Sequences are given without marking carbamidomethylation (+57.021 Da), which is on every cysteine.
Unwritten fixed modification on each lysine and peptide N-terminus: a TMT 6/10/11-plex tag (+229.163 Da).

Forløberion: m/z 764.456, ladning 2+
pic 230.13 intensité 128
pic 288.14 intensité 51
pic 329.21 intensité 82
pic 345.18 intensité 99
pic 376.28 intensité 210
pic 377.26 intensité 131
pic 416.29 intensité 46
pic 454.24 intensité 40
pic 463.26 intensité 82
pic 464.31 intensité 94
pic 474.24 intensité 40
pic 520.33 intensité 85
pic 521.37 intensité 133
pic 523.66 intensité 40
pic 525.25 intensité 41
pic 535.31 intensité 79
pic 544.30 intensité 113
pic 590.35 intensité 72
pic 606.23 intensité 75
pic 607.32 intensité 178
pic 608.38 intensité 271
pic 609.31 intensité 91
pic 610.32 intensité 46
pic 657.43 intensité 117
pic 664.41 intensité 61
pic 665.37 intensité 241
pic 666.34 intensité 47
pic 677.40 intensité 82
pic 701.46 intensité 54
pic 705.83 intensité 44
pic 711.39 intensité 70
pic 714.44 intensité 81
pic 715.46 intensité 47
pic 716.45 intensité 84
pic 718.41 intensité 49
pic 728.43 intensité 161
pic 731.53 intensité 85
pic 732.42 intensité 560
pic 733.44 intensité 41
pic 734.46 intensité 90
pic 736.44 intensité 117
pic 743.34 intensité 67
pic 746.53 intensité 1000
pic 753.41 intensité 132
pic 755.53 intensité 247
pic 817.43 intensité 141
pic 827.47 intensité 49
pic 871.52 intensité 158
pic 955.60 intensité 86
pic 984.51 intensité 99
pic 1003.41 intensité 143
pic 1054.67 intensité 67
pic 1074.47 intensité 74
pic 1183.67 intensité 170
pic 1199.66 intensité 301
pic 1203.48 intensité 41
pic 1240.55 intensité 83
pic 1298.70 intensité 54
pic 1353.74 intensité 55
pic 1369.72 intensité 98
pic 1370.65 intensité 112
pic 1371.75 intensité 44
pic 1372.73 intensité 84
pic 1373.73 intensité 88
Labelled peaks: 288.14 -> y2 +LR, 345.18 -> y3 +G, 474.24 -> y4 +E, 701.46 -> y6 +QV, 871.52 -> y8 +GL, 984.51 -> y9 +L, 1199.66 -> y11 +SQ, 329.21 -> b1 +V, 416.29 -> b2 +S, 544.30 -> b3 +Q, 657.43 -> b4 +L, 714.44 -> b5 +G, 827.47 -> b6 +L, 955.60 -> b7 +Q, 1054.67 -> b8 +V, 1183.67 -> b9 +E, 1240.55 -> b10 +G, 1353.74 -> b11 +L, 755.53 -> parent-H2O²⁺, 715.46 -> b5 13C
What it could be:
1) VSQLGLQVEGLR, 0.99
Molecular formula: C64[13C]4H119N18[15N]O20; Calculated monoisotopic mass: 1526.8983 Da; Bonds covered: 11 of 11; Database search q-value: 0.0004; Taxon: Homo sapiens; Observed mass: 1526.897 Da

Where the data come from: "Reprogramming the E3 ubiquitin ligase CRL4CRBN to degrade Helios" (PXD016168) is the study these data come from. In terms of species, the sample is from Homo sapiens. Proteolytic enzyme: trypsin. These are CID spectra acquired on Orbitrap Fusion Lumos. MS2 resolution: low (0.5 m/z tolerance).